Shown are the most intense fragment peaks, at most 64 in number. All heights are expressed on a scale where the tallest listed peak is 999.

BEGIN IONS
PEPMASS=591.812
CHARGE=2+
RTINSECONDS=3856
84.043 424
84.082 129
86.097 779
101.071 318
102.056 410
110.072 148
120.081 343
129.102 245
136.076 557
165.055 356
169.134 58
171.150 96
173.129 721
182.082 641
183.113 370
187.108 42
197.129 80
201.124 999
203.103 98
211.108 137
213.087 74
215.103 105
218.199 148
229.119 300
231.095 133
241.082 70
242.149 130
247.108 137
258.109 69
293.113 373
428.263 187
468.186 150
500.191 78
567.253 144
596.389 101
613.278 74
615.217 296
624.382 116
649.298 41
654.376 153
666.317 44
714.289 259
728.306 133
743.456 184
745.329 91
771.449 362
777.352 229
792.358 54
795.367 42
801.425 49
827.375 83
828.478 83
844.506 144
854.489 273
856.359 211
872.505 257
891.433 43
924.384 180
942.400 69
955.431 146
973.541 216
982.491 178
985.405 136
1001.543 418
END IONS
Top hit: TVARPVFTEY
Estimated probability: 0.99
Modified residues: none
Elemental formula: C55H83N13O16
Calculated monoisotopic mass: 1181.6081 Da
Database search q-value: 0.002
Protein: Rho-related BTB domain-containing protein 3 (RHOBTB3, O94955)
Location: 49-58
Species: Homo sapiens
Measured neutral mass: 1181.609 Da
Order taken from the database: T1-V2, A3-R4, P5-V6
Fragment matches:
102.06 Imm-E
120.08 Imm-F
136.08 Imm-Y
169.13 int(PV-28)
173.13 a2
182.08 y1
183.11 b2-18
197.13 int(PV)
201.12 b2
293.11 y2-18
428.26 b4
596.39 a6
624.38 b6
743.46 a7
771.45 b7
844.51 a8
854.49 b8-18
872.51 b8
982.49 y8
1001.54 b9

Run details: organism=Homo sapiens. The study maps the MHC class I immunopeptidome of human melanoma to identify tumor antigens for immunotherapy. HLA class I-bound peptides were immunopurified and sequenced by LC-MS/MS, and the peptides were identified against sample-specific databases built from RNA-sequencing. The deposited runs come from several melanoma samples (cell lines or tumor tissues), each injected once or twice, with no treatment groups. Recorded for this sample: extract: MHC class I immunoprecipitated peptides. The peptides were not produced by a protease digestion step. Instrument = orbitrap.